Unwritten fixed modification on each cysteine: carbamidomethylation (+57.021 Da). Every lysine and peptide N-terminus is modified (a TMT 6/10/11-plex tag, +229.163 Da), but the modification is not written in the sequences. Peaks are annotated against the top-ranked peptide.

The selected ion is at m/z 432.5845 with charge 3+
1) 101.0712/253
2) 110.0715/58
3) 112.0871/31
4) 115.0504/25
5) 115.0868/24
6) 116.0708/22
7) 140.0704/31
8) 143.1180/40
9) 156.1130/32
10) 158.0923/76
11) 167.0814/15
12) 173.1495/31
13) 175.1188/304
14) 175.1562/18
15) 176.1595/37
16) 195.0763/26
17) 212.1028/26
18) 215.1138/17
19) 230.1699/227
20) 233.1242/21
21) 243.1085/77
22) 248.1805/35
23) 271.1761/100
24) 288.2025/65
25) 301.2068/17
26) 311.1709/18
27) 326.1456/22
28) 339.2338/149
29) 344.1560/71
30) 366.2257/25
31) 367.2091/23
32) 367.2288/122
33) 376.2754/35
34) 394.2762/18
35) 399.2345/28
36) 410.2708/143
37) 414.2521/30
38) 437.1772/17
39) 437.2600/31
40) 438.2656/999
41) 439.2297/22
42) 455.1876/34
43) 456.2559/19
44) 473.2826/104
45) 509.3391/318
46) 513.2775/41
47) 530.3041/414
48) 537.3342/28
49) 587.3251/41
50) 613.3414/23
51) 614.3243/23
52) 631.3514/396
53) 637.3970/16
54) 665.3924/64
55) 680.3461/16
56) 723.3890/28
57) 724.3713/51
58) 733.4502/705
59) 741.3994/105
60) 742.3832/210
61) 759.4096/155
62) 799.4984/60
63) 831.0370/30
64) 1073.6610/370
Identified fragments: 438.2656 is b2 | 530.3041 is y5 | 631.3514 is y6 | 509.3391 is a3 | 175.1188 is y1 | 101.0712 is imm(Q) | 230.1699 is whole tag | 742.3832 is y7-NH3 | 759.4096 is y7 | 339.2338 is a1 | 410.2708 is a2 | 367.2288 is b1 | 741.3994 is y7-H2O | 473.2826 is y4 | 271.1761 is y2-NH3 | 243.1085 is int GGQ | 158.0923 is y1-NH3 | 344.1560 is int QTGG | 288.2025 is y2 | 665.3924 is b4 | 110.0715 is imm(H) | 513.2775 is y5-NH3 | 112.0871 is imm(R-NH3) | 537.3342 is b3 | 399.2345 is y3-NH3 | 115.0504 is int GG | 613.3414 is y6-H2O | 614.3243 is y6-NH3 | 456.2559 is y4-NH3 | 637.3970 is a4
Candidates:
- HAVQTGGQLR (99%)
Elemental formula: C52[13C]4H95N18[15N]O16; Error: +0.6 ppm; Intensity explained: 70%; Cleavages seen: 8 of 9; Neutral mass: 1294.732 Da

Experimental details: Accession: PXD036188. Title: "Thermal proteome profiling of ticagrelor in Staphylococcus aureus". Organism: Staphylococcus aureus. Experimental condition: tmt mix: ticagrelor doses and temperatures (2D thermal proteome profiling). Digestion: trypsin. Mass spectrometer: Q Exactive.